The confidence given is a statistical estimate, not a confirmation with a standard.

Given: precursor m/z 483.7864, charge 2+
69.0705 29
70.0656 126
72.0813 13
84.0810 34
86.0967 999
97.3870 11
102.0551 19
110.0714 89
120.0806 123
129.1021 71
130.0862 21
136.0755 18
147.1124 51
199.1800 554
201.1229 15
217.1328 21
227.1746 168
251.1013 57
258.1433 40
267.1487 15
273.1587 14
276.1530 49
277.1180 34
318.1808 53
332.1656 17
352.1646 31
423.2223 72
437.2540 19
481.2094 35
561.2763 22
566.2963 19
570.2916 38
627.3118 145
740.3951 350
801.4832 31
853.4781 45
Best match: IIIGFFEK
Reliability: 99%
Molecular formula: C49H75N9O11
Theoretical neutral mass: 965.5586 Da
Precursor error: -0.4 ppm
Matched intensity: 85%
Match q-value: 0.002
Residues the ladder does not order: none
What each peak is: {"84.0810": "immonium K-17", "86.0967": "immonium L/I", "102.0551": "immonium E", "120.0806": "immonium F", "129.1021": "y1-18", "130.0862": "y1-17", "147.1124": "y1", "199.1800": "a2", "227.1746": "b2", "258.1433": "y2-18", "276.1530": "y2", "277.1180": "internal-FE", "318.1808": "internal-IGF", "352.1646": "internal-GFF", "423.2223": "y3", "481.2094": "internal-GFFE", "570.2916": "y4", "627.3118": "y5", "740.3951": "y6", "853.4781": "y7"}

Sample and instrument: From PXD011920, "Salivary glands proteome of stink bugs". Salivary glands of four mature females per species dissected, sonicated in extraction buffer, centrifuged; reduced, alkylated, 2D Clean-Up Kit, in-solution trypsin digestion; nanoLC-ESI Q Exactive Plus, positive mode. Experimental condition: material: salivary glands (mature females); extract: soluble protein, trypsin digest. Proteolysis: trypsin. Analysis was carried out on Q Exactive Plus.